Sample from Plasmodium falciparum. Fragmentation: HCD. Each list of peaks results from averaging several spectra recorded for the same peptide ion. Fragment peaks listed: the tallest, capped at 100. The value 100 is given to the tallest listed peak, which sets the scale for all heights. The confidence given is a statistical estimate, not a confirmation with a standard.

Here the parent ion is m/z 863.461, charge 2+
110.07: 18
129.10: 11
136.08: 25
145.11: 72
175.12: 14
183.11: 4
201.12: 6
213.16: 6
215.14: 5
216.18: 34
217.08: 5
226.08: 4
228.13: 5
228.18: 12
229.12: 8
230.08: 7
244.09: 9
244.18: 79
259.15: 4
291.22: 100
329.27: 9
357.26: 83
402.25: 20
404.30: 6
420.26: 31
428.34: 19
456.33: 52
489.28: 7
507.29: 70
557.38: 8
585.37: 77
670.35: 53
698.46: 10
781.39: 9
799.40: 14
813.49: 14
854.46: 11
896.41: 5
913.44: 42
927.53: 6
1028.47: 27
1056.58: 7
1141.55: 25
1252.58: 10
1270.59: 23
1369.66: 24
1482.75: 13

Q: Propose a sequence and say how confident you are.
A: (+144.10)-VIVELDNEYSEK(+144.10) (confidence 99%)

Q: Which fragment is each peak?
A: Imm-Y = 136.08, whole tag = 145.11, int. VE-CO = 201.12, int. IV = 213.16, a1 = 216.18, int. SE = 217.08, int. NE-H2O = 226.08, int. VE = 229.12, int. DN = 230.08, int. NE = 244.09, b1 = 244.18, y1 = 291.22, a2 = 329.27, b2 = 357.26, y2-H2O = 402.25, y2 = 420.26, a3 = 428.34, b3 = 456.33, y3-H2O = 489.28, y3 = 507.29, a4 = 557.38, b4 = 585.37, y4 = 670.35, b5 = 698.46, y5-H2O = 781.39, y5 = 799.40, b6 = 813.49, precursor-H2O++ = 854.46, y6-NH3 = 896.41, y6 = 913.44, b7 = 927.53, y7 = 1028.47, b8 = 1056.58, y8 = 1141.55, y9-H2O = 1252.58, y9 = 1270.59, y10 = 1369.66, y11 = 1482.75

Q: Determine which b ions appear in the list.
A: b1, b2, b3, b4, b5, b6, b7 and b8.

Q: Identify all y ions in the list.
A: y1, y2, y3, y4, y5, y6, y7, y8, y9, y10 and y11.

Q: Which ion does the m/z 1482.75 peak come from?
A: Peak m/z 1482.75 -> y11: the last 11 residues (IVELDNEYSEK), charge 1+.